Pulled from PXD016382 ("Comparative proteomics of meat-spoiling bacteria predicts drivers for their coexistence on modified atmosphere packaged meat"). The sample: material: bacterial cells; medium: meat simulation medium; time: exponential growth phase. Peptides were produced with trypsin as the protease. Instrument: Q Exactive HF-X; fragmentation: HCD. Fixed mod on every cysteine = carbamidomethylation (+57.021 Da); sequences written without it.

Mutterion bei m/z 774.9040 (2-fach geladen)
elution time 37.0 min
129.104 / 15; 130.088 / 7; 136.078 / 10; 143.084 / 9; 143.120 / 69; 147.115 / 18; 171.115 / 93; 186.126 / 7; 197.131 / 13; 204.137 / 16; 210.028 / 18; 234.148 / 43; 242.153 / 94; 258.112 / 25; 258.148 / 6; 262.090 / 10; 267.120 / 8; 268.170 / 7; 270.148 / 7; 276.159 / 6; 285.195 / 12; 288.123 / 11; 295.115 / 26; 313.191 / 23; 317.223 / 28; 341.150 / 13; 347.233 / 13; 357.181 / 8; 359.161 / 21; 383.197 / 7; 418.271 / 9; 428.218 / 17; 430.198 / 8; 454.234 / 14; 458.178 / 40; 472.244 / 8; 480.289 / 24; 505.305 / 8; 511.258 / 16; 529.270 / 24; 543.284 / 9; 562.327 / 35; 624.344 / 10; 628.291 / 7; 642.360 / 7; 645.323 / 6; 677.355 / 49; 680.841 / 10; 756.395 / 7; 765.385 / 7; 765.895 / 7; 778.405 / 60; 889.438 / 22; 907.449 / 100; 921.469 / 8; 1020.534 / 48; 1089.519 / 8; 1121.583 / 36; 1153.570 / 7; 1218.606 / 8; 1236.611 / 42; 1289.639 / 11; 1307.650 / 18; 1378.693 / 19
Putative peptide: AVAADTIETN[Deamidated]GSAISK - 0.99
PTMs: deamidation on N10
Formula: C64H109N17O27
Monoisotopic mass: 1547.7679 Da
Precursor mass error: +16.5 ppm
Matched intensity: 76%
Bond coverage: 14 of 15
Organism: Brochothrix thermosphacta
Ion assignments:
129.104 / 15 = y1-H2O; 130.088 / 7 = y1-NH3; 136.078 / 10 = ?; 143.084 / 9 = int(AA); 143.120 / 69 = a2; 147.115 / 18 = y1; 171.115 / 93 = b2; 186.126 / 7 = ?; 197.131 / 13 = ?; 204.137 / 16 = ?; 210.028 / 18 = ?; 234.148 / 43 = y2; 242.153 / 94 = b3; 258.112 / 25 = int(AAD); 258.148 / 6 = ?; 262.090 / 10 = ?; 267.120 / 8 = ?; 268.170 / 7 = ?; 270.148 / 7 = ?; 276.159 / 6 = ?; 285.195 / 12 = a4; 288.123 / 11 = int(ADT); 295.115 / 26 = ?; 313.191 / 23 = b4; 317.223 / 28 = ?; 341.150 / 13 = ?; 347.233 / 13 = y3; 357.181 / 8 = int(VAAD); 359.161 / 21 = int(AADT); 383.197 / 7 = ?; 418.271 / 9 = y4; 428.218 / 17 = b5; 430.198 / 8 = ?; 454.234 / 14 = ?; 458.178 / 40 = ?; 472.244 / 8 = ?; 480.289 / 24 = ?; 505.305 / 8 = y5; 511.258 / 16 = b6-H2O; 529.270 / 24 = b6; 543.284 / 9 = ?; 562.327 / 35 = y6; 624.344 / 10 = b7-H2O; 628.291 / 7 = ?; 642.360 / 7 = b7; 645.323 / 6 = y13-H2O²⁺; 677.355 / 49 = y7; 680.841 / 10 = y14-H2O²⁺; 756.395 / 7 = ?; 765.385 / 7 = ?; 765.895 / 7 = parent-H2O²⁺; 778.405 / 60 = y8; 889.438 / 22 = y9-H2O; 907.449 / 100 = y9; 921.469 / 8 = ?; 1020.534 / 48 = y10; 1089.519 / 8 = ?; 1121.583 / 36 = y11; 1153.570 / 7 = ?; 1218.606 / 8 = y12-H2O; 1236.611 / 42 = y12; 1289.639 / 11 = y13-H2O; 1307.650 / 18 = y13; 1378.693 / 19 = y14